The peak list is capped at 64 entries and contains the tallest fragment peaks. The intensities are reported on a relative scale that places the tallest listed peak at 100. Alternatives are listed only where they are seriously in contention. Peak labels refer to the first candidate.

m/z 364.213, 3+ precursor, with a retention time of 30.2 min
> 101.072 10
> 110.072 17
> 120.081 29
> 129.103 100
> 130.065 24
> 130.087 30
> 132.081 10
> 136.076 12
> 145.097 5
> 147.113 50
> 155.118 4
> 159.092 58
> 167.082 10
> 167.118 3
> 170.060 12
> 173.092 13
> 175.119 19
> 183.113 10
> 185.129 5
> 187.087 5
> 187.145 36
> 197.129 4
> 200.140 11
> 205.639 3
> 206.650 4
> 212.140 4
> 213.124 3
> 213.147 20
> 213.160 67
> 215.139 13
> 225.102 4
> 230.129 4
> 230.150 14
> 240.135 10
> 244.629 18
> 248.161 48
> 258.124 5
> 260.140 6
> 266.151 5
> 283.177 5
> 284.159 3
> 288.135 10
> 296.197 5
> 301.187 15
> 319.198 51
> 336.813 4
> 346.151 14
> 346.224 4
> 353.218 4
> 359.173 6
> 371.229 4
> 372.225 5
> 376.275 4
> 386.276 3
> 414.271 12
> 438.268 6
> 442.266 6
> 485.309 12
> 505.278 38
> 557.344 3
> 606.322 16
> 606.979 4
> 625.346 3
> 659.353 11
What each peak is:
129.103 → y1-H2O+
159.092 → imm W
319.198 → y3+
147.113 → y1+
248.161 → y2+
505.278 → y4+
187.145 → int TL-CO
130.087 → y1-NH3+
244.629 → y4-NH3++
606.322 → y5+
301.187 → b3+
230.150 → y2-H2O+
173.092 → int AT
215.139 → int TL
485.309 → b5+
414.271 → b4+
200.140 → b2+
659.353 → y6-H2O+
288.135 → int TW
183.113 → b2-NH3+
260.140 → int TW-CO
359.173 → int ATW
258.124 → int WA
283.177 → b3-H2O+
145.097 → int AT-CO
185.129 → int LA
197.129 → int TL-H2O
230.129 → int WA-CO
386.276 → a4+
284.159 → b3-NH3+
Sequences that fit: {"AKTLATWATK": 0.99}
Mods: none
Explained intensity: 64%
Bonds covered: 8 of 9
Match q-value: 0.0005
Stretches of unproven order: A1-K2

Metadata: Conditions of this sample: material: SDS-PAGE gel band of immunoprecipitate; treatment: immunoprecipitation with monoclonal antibody; extract: antibody pull-down, in-gel digest. Peptides were generated by digestion with trypsin. These are HCD spectra.